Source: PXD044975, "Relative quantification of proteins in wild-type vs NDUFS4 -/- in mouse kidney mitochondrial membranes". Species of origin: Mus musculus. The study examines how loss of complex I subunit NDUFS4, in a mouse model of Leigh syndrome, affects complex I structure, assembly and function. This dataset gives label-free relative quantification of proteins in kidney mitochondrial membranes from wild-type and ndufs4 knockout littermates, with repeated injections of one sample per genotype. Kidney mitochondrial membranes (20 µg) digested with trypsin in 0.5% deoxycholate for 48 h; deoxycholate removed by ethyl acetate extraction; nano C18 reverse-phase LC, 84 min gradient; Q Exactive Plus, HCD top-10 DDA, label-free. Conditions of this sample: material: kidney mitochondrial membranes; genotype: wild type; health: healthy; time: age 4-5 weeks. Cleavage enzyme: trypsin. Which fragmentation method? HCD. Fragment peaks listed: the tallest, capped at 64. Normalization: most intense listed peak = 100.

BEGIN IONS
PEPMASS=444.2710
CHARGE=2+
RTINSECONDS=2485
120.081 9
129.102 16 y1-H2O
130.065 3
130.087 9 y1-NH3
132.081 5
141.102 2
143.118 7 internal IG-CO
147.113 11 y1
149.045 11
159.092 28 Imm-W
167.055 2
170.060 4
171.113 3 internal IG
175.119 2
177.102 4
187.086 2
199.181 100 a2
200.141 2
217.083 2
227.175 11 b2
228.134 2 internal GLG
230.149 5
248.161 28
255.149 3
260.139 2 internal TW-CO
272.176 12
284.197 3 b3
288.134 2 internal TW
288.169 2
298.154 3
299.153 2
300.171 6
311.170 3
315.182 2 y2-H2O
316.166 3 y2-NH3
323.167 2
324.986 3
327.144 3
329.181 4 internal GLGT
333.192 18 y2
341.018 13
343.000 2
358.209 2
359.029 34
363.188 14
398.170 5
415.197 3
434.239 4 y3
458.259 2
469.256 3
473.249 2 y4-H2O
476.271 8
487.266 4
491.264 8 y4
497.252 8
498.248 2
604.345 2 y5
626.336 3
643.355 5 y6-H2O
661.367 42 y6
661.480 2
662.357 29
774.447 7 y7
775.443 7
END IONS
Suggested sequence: LIGLGTWK (prob. 99%)
Mass error: -0.2 ppm
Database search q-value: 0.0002
Observed mass: 886.527 Da
Termini: one end was not made by the enzyme